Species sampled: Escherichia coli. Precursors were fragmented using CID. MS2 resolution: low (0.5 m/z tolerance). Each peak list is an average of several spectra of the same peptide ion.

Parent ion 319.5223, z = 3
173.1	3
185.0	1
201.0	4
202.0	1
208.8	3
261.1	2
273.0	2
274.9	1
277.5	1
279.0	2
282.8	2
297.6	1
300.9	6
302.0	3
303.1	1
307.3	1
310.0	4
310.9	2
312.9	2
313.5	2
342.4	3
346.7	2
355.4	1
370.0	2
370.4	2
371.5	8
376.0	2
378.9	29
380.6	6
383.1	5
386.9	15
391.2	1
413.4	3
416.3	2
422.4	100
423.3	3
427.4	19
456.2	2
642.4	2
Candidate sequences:
1. LSNPELRK | 0.99
Modified residues: none | Molecular formula: C41H73N13O13 | Theoretical neutral mass: 955.5451 Da | Matched intensity: 56% | Cleavages seen: 4 of 7 | Protein match: Outer membrane protein TolC (tolC, P02930) | Location: 34-41
Fragment ions: 173.1 -> a2, 201.0 -> b2, 378.9 -> y6(2+), 416.3 -> y3, 422.4 -> y7(2+), 642.4 -> y5